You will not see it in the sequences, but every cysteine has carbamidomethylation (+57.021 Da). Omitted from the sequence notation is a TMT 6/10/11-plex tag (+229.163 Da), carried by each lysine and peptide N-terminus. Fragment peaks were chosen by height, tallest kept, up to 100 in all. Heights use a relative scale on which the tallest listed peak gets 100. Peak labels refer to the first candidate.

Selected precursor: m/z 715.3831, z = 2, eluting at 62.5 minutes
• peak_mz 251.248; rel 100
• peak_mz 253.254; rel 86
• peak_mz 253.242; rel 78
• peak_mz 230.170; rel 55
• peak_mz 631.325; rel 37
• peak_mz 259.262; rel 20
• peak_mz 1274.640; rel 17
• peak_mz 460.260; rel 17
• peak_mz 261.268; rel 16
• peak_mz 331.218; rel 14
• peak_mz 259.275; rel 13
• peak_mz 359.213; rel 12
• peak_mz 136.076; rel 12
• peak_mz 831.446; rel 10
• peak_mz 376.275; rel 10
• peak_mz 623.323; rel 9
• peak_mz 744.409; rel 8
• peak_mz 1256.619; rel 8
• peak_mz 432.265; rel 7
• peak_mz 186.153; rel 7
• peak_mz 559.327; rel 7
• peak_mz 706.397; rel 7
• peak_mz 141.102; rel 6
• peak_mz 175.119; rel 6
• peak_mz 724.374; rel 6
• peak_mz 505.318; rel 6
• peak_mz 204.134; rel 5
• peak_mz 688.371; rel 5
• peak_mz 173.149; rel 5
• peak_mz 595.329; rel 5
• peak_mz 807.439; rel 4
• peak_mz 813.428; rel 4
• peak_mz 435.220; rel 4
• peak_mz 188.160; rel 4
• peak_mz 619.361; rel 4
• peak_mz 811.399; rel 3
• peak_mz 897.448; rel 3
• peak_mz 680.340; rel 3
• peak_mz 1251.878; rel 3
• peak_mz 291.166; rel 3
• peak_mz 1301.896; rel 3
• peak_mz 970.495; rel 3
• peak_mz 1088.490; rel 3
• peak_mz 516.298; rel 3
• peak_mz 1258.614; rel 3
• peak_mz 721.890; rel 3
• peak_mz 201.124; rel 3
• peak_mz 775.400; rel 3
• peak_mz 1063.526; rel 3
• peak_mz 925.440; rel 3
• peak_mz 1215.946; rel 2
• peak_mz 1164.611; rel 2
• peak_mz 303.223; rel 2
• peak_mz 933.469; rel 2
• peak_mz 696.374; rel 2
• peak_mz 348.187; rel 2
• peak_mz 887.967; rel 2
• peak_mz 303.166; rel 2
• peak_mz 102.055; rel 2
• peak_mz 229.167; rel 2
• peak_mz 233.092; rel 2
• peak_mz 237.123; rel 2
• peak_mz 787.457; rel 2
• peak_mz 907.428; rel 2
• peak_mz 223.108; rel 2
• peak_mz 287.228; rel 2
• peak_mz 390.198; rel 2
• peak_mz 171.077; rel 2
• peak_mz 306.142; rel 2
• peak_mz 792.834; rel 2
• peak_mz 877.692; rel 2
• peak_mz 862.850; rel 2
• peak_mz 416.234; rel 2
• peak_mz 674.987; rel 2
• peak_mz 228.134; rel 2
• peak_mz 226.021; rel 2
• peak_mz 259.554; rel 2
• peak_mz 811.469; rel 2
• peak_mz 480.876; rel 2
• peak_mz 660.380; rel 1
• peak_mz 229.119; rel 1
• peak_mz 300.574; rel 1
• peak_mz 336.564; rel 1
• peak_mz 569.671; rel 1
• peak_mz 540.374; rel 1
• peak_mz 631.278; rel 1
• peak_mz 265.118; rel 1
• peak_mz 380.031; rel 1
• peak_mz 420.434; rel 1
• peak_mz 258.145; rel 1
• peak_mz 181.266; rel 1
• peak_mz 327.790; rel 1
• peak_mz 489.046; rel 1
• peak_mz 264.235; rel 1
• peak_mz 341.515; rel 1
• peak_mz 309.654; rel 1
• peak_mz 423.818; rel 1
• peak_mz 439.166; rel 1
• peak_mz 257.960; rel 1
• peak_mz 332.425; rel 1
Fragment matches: y1 +K 376.28, y2 +E 505.32, y3 +N 619.36, y4 +S 706.40, y5 +T 807.44, y6 +Y 970.50, b1 +E 359.21, b2 +T 460.26, b3 +Y 623.32, b4 +T 724.37, b5 +S 811.40, b6 +N 925.44, b6-18 907.43, a1 331.22, a2 432.27, a3 595.33, a4 696.37, a6 897.45, immonium E 102.06, immonium Y 136.08, intact tag 230.17
Ranking:
- ETYTSNEK (99%)
Mods: only the fixed ones; Chemical formula: C56[13C]8H102N12[15N]2O22; Theoretical neutral mass: 1428.7502 Da; Precursor error: +1.0 ppm; Bonds covered: 7 of 7; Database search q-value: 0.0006

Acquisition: The specimen is from Mytilus galloprovincialis. Conditions of this sample: material: oocytes; multiplexed conditions: seawater control, DMSO 1.5 M, ethylene glycol 1.5 M, each cryoprotectant with flash freezing or monitored slow freezing; fraction: 2. Digestion enzyme: trypsin. Instrument used: LTQ Orbitrap Elite.